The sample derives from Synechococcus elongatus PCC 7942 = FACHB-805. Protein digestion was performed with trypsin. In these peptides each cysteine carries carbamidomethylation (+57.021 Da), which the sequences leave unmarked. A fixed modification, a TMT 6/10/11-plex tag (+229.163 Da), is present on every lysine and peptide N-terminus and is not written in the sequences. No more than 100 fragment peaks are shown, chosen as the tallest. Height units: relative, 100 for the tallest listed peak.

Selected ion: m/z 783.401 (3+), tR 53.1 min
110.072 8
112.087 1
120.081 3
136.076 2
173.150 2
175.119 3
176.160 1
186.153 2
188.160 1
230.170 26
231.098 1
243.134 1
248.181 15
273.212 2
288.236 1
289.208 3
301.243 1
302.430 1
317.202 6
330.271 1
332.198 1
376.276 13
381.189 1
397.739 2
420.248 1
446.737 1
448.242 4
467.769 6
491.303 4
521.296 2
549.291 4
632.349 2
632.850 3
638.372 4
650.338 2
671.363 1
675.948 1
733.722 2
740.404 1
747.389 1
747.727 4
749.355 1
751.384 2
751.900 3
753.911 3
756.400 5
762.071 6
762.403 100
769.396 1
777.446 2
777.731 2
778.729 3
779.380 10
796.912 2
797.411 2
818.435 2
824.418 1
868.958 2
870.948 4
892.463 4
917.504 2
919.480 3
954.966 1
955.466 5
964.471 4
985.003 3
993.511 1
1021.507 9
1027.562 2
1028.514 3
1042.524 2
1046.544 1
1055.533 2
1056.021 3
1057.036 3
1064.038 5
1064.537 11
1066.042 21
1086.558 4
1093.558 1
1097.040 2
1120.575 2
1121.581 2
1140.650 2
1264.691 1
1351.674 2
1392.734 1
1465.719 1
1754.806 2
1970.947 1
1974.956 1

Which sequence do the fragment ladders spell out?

The precursor m/z of 783.401 at charge 3+ translates to a neutral mass of 2347.181 Da.

y fragments, read from the C-terminus, starting with one water and one proton (19.018):
y1 376.276: +357.258 = K(+229.16)
y2 491.303: +115.027 = D
y3 638.372: +147.069 = F
Gap from the last y ion to MH+: 1709.82 = residues left unassigned

b series, read from the N-terminus, starting from a proton (1.007):
b1 317.202: +316.195 = S with the terminal +229.16
b2 448.242: +131.040 = M
b3 549.291: +101.049 = T
b4 650.338: +101.047 = T
b5 779.380: +129.042 = E
b6 892.463: +113.083 = L/I
b7 1021.507: +129.044 = E
b8 1120.575: +99.068 = V

Joining the ladders at b 1120.575 and y 638.372: 590.25 = residues left unassigned

These steps get as far as SMTTELEV[590.25 Da]FDK, leaving the gaps open. Mass does not tell L from I, so L stands for either.

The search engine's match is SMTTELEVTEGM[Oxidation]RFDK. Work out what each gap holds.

TEGM[Oxidation]R accounts for the 590.25 gap (calc. 590.248).
Whole peptide: calculated 2347.181 Da, measured 2347.181.

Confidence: 99%
Marked peaks:
112.087: imm(R-NH3)
120.081: imm(F)
230.170: intact tag
289.208: a1
317.202: b1
376.276: y1
397.739: y4++
420.248: a2
448.242: b2
491.303: y2
521.296: a3
549.291: b3
638.372: y3
650.338: b4
751.384: a5
762.071: prec-CH4SO+++
777.446: y4-NH3
777.731: prec-NH3+++
779.380: b5
892.463: b6
993.511: a7
1021.507: b7
1120.575: b8
1121.581: b8 M+1
1392.734: y10-CH4SO